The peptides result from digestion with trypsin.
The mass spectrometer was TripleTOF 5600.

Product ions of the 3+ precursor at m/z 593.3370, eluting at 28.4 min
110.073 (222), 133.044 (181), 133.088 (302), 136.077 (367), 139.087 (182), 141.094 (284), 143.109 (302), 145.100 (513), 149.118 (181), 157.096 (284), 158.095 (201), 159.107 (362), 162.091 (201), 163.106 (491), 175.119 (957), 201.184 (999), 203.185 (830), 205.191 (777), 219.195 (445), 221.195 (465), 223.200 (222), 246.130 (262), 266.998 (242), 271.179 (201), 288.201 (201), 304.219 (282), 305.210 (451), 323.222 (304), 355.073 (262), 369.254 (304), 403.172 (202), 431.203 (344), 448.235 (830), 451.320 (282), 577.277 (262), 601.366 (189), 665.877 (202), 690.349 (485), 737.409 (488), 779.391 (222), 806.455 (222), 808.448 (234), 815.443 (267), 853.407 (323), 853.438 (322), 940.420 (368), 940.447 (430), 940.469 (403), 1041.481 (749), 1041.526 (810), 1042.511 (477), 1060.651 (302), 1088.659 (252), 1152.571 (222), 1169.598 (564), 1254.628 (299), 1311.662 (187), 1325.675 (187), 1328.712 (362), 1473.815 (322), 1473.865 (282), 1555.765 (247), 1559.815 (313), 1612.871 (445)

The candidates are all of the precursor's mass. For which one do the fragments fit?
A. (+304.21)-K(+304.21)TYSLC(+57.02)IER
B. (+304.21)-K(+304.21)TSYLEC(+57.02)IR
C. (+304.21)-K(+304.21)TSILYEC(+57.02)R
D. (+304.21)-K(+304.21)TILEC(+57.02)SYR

Option: B; peptide: (+304.21)-K(+304.21)TSYLEC(+57.02)IR. Count of matched b and y ions: 7 for A, 10 for B, 4 for C and 3 for D.

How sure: very strong, 99%
Ions assigned:
- 175.12: y1
- 448.24: y3
- 737.41: b7-17^2
- 690.35: y5
- 305.21: whole tag
- 940.45: y7
- 136.08: Imm-Y
- 431.20: y3-17
- 853.44: y6
- 1473.82: b7-17
- 369.25: b1^2
- 1060.65: a4
- 577.28: y4
- 1088.66: b4
- 158.10: y1-17
- 271.18: y2-17
- 288.20: y2
- 601.37: b5^2
- 133.04: Imm-C(cam)